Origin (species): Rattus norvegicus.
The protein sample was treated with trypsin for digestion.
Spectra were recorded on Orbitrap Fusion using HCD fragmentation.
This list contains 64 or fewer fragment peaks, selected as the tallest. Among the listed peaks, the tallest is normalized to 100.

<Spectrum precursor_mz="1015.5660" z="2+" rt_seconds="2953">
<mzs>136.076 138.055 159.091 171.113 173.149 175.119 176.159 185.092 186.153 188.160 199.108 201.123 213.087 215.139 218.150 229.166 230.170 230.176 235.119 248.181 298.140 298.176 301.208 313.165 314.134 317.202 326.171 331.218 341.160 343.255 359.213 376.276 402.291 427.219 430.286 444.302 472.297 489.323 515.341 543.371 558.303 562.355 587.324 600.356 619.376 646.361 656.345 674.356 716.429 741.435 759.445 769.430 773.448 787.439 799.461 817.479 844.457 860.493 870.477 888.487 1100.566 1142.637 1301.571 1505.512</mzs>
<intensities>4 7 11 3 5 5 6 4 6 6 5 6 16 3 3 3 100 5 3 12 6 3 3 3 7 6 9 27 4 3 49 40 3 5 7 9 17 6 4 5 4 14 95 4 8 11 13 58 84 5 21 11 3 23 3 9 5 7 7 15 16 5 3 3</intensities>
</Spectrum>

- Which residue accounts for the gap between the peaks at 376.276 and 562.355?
  The difference is 186.079, which corresponds to tryptophan (W), residue mass 186.079.

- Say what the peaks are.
  159.09 [immonium W]; 171.11 [internal-TP-CO]; 185.09 [internal-PD-CO]; 199.11 [internal-TP]; 201.12 [internal-SI]; 213.09 [internal-PD]; 215.14 [internal-IT]; 230.17 [cleaved tag]; 314.13 [internal-TPD]; 326.17 [internal-PDI]; 331.22 [a1]; 341.16 [internal-PGW]; 359.21 [b1]; 376.28 [y1]; 427.22 [internal-ITPD]; 444.30 [a2]; 472.30 [b2]; 562.36 [y2]; 587.32 [b3]; 619.38 [y3]; 646.36 [a4]; 656.35 [b4-H2O]; 674.36 [b4]; 716.43 [y4]; 759.45 [a5]; 769.43 [b5-H2O]; 787.44 [b5]; 799.46 [y5-H2O]; 817.48 [y5]; 860.49 [a6]; 870.48 [b6-H2O]; 888.49 [b6]; 1100.57 [b8]; 1142.64 [y8]

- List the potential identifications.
  [TMT6plex]-ELDSITPDITPGWK[TMT6plex]
P(correct): 0.99

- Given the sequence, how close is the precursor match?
  The m/z calculates to 1015.5642, so the error is +1.8 ppm.

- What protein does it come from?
  MICOS complex subunit Mic60 (Immt, Q3KR86), residues 324 to 337.